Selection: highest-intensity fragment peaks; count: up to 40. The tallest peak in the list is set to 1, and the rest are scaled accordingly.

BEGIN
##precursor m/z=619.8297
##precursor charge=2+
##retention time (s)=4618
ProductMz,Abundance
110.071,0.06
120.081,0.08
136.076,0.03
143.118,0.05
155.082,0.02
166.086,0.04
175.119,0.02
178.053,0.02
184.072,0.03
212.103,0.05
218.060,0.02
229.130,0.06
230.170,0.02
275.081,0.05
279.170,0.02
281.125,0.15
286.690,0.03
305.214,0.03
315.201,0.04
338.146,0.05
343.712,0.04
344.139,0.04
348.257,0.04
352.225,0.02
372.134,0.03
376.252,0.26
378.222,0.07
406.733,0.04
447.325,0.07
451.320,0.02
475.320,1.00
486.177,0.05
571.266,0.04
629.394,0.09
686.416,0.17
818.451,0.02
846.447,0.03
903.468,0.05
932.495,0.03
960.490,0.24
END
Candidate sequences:
- (tmtpro)-AVPGGC(cam)GGIF | 0.99
Calculated monoisotopic mass: 1237.6450 Da | Error: -0.1 ppm | Source protein: Cubilin (Cubn, Q9JLB4) | Cleavage: one end was not made by the enzyme | Residues whose order the peaks leave open: P3-G4
Explained peaks: y1 = 166.086; y2 = 279.170; b1 = 376.252; b2 = 475.320; b4 = 629.394; b5 = 686.416; b6 = 846.447; b7 = 903.468; b8 = 960.490; a1 = 348.257; a2 = 447.325; a6 = 818.451; a8 = 932.495; internal-PG = 155.082; internal-PGG = 212.103; internal-GC(cam) = 218.060; internal-GGC(cam) = 275.081; internal-PGGC(cam) = 372.134; internal-PGGC(cam)GG = 486.177; Imm-F = 120.081; cleaved tag = 305.214

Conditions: Species listed for the study: Acyrthosiphon pisum and Mus musculus. The study introduces SDC-ACE, an enrichment method for S-palmitoylated peptides based on their co-precipitation with sodium deoxycholate under acidic conditions. It is applied to mouse brain, to six mouse tissues compared by TMTpro labelling, and to brains of diabetic db/db mice versus wild type. Conditions of this sample: material: tissue membrane protein fraction (pooled TMT mix of six tissues); tmt channels: kidney, heart, brain, liver, brown adipose tissue, white adipose tissue (2 replicates each), tissue mixture; extract: SDC-ACE enriched de-palmitoylated peptides; method: TMTpro labelling, high pH RP fractionation, Orbitrap Exploris 480, HCD; fraction: high pH fraction 04. The proteins underwent trypsin digestion. Fragmentation by HCD.